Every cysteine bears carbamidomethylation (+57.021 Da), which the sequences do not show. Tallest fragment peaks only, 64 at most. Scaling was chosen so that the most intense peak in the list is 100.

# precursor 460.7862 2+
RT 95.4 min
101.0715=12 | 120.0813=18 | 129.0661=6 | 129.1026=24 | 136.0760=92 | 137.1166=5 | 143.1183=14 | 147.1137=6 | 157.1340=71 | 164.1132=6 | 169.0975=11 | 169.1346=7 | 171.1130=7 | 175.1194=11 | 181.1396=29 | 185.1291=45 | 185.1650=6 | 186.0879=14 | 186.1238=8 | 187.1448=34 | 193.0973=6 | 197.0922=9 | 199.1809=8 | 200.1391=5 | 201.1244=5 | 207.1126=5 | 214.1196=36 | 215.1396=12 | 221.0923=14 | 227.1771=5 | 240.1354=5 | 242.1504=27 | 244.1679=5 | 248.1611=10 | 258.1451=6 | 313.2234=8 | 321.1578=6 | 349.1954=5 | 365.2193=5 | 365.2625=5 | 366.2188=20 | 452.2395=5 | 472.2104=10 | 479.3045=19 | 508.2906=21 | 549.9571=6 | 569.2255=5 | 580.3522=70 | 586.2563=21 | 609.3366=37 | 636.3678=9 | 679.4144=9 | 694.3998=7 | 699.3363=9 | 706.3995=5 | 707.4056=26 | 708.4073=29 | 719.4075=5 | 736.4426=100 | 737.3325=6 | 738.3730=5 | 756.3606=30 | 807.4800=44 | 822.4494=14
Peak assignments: 736.4426 y7, 157.1340 a2, 580.3522 y5, 185.1291 b2, 807.4800 y8, 181.1396 y1, 242.1504 b3, 366.2188 y3, 479.3045 y4, 101.0715 Q immonium, 679.4144 y6, 164.1132 y1-NH3, 258.1451 internal GVT, 240.1354 internal GVT-H2O, 349.1954 y3-NH3
ID: LAGVTLGQR(+6.02)
Confidence: 99%
Alternatives: none found
Modifications: a heavy SILAC label on R9
Theoretical neutral mass: 919.5546 Da
Error: +3.5 ppm
Share of listed intensity explained: 41%
Cleavages seen: 7 of 8
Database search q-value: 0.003
Protein's organism: Homo sapiens
Order taken from the database: G7-Q8

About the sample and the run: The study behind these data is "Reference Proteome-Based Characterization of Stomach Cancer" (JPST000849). Sampled organism(s): Homo sapiens. Proteolytic enzyme: trypsin. Fragmentation: HCD; instrument: Q Exactive.